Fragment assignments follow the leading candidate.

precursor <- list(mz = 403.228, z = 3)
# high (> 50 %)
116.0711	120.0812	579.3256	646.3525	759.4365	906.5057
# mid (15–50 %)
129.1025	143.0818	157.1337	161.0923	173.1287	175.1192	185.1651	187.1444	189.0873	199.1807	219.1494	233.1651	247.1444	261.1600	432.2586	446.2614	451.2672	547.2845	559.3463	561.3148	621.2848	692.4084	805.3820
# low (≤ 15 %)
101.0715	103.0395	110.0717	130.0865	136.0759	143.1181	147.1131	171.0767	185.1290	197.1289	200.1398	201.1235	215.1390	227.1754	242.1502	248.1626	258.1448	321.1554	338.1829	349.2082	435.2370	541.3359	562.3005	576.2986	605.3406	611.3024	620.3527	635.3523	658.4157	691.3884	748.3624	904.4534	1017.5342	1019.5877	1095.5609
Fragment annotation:
175.12  y(1)
432.26  y(3)
547.28  y(4)
646.35  y(5)
759.44  y(6)
906.51  y(7)
1019.59  y(8)
189.09  b(2)
171.08  b(2)-H2O
161.09  a(2)
120.08  immonium F
Candidate sequences:
1) STLFLVDKER (confident, 99%)
Modified residues: none | Theoretical neutral mass: 1206.6608 Da | Backbone bonds with an ion: 7 of 9 | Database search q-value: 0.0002 | Observed mass: 1206.662 Da

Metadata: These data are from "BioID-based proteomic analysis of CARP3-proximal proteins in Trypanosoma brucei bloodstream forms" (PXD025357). The biological material was derived from Trypanosoma brucei. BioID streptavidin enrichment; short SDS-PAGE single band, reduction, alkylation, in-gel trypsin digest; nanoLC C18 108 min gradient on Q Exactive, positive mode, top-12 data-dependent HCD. Protease for the digest: trypsin. The instrument was Q Exactive. Fragments with a clear isotope pattern were recalculated as singly charged ions.